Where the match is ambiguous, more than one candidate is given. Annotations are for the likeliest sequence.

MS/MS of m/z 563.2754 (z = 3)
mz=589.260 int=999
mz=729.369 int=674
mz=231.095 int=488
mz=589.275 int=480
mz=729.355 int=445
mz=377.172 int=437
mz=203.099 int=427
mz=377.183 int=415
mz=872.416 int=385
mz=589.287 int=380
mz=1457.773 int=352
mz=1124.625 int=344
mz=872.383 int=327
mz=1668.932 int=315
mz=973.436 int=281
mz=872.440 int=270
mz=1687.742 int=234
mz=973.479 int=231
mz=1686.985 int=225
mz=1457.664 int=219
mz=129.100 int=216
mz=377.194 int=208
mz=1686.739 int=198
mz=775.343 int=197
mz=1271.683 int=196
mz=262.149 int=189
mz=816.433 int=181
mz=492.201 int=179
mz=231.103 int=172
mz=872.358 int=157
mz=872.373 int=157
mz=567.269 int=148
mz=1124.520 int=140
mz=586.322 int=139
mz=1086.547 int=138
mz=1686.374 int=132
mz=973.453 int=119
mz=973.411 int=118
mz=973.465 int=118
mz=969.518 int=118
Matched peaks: 203.10 = a(2) | 231.10 = b(2) | 377.18 = y(3) | 492.20 = y(4) | 589.26 = y(5) | 729.36 = y(13)^2 | 775.34 = y(6) | 816.43 = b(8) | 872.38 = y(7) | 973.44 = y(8) | 1086.55 = y(9) | 1271.68 = y(11) | 1457.66 = y(13)
Matches:
#1 TEADGKITPWPDSRD, 99%
Elemental formula: C72H110N20O27; Monoisotopic mass: 1686.7849 Da; Precursor mass error: +11.5 ppm; Backbone bonds with an ion: 9 of 14

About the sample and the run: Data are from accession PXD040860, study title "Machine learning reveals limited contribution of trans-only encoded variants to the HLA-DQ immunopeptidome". The origin of the sample is Homo sapiens. Which protease was used? None; the peptides were measured undigested. Instrument | TripleTOF 5600.